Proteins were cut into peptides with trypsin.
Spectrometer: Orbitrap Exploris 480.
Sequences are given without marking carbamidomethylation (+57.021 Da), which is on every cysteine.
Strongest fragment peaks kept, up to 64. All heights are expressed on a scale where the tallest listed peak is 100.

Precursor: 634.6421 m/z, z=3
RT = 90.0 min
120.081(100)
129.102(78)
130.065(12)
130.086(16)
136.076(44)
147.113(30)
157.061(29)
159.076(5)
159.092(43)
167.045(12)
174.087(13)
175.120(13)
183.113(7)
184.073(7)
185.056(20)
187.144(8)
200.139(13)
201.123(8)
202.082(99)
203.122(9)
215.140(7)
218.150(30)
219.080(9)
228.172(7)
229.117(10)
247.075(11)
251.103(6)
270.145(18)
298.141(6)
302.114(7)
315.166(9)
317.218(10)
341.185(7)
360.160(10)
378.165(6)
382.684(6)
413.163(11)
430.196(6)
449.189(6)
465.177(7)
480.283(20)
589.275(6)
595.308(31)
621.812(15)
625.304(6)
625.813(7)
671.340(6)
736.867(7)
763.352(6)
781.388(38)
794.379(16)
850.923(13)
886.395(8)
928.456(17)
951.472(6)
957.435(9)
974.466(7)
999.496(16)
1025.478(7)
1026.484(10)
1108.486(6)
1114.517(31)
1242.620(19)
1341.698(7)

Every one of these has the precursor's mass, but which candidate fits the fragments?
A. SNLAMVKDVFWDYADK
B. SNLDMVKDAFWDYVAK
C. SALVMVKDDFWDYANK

The answer is B.

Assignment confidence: confident
Peak labels:
ion	m/z
imm. F	120.081
y1-H2O	129.102
y1-NH3	130.086
imm. Y	136.076
y1	147.113
imm. W	159.092
a2	174.087
b2-H2O	184.073
b2-NH3	185.056
y2-H2O	200.139
y2-NH3	201.123
b2	202.082
y2	218.150
internal DM-CO	219.080
internal VK	228.172
internal LD	229.117
internal DM	247.075
b3-NH3	298.141
internal WD	302.114
b3	315.166
y3	317.218
internal LDM	360.160
internal DYV	378.165
y6-NH3(2+)	382.684
b4-NH3	413.163
b4	430.196
internal WDY	465.177
y4	480.283
y5	595.308
y10(2+)	621.812
y11(2+)	671.340
y12(2+)	736.867
y6	781.388
y13(2+)	794.379
y14(2+)	850.923
b8-NH3	886.395
y7	928.456
b9-NH3	957.435
b9	974.466
y8	999.496
y9	1114.517
y10	1242.620
y11	1341.698